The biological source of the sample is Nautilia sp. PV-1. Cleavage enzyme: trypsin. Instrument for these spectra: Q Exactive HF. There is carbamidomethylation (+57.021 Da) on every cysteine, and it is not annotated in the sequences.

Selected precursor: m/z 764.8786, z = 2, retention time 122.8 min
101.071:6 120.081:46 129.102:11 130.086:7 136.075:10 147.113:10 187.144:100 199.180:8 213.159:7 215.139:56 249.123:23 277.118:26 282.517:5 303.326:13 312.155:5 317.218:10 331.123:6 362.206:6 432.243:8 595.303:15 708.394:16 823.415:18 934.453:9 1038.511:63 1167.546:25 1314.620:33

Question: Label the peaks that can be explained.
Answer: 101.071 -> immonium Q, 120.081 -> immonium F, 129.102 -> y1-H2O, 130.086 -> y1-NH3, 136.075 -> immonium Y, 147.113 -> y1, 187.144 -> a2, 215.139 -> b2, 249.123 -> int FE-CO, 277.118 -> int FE, 317.218 -> y3, 331.123 -> int SQD, 362.206 -> b3, 432.243 -> y4, 595.303 -> y5, 708.394 -> y6, 823.415 -> y7, 934.453 -> b8, 1038.511 -> y9, 1167.546 -> y10, 1314.620 -> y11

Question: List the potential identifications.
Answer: TLFESQDLYDAVK
Reliability: almost certain
Alternatives: nothing close

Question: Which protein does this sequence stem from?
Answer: Uncharacterized protein (NAMH_1084, B9LA26, Nautilia profundicola), residues 73 to 85.

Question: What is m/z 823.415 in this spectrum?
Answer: The signal at m/z 823.415 is annotated y7: the last 7 residues (DLYDAVK), charge 1+.

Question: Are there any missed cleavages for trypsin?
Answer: None present.

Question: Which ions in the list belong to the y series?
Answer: y1, y3, y4, y5, y6, y7, y9, y10 and y11.